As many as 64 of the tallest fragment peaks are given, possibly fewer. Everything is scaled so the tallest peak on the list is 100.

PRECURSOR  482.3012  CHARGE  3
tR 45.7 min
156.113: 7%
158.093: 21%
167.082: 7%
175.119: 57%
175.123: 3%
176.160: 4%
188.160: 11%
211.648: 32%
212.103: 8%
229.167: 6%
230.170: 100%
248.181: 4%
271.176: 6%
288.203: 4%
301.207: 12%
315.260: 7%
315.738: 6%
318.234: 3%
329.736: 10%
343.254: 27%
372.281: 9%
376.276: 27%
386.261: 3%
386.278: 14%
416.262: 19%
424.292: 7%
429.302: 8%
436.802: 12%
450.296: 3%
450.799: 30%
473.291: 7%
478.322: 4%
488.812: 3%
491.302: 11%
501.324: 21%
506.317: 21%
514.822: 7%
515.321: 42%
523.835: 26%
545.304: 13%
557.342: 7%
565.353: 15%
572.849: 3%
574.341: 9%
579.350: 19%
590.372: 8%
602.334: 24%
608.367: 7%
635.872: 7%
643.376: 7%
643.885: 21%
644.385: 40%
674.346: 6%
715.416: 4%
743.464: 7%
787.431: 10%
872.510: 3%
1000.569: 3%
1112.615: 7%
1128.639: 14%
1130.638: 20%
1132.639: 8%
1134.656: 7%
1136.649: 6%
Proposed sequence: (+229.16)-AK(+229.16)LEEQLR
Certainty: firm
Modifications: a TMT 6/10/11-plex tag on the N-terminus and a TMT 6/10/11-plex tag on K2
Calculated mass: 1443.8815 Da
Precursor error: +0.2 ppm
Intensity explained: 44%
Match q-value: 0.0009
Protein: GrpE protein homolog 1, mitochondrial (Grpel1, Q99LP6)
Protein's organism: Mus musculus
Peak labels:
y1-NH3+: 158.093
y1+: 175.119
intact tag: 230.170
y2-NH3+: 271.176
y2+: 288.203
b1+: 301.207
b2++: 329.736
b3++: 386.278
y3+: 416.262
b4++: 450.799
b5-H2O++: 506.317
b5++: 515.321
y4+: 545.304
y7++: 572.849
b6++: 579.350
y5+: 674.346
y6+: 787.431

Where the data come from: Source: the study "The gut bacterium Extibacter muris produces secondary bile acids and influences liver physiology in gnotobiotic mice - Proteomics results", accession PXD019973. The sample originates from Mus musculus. Experimental condition: material: liver. Proteins were subjected to digestion with trypsin. The instrument was Q Exactive HF.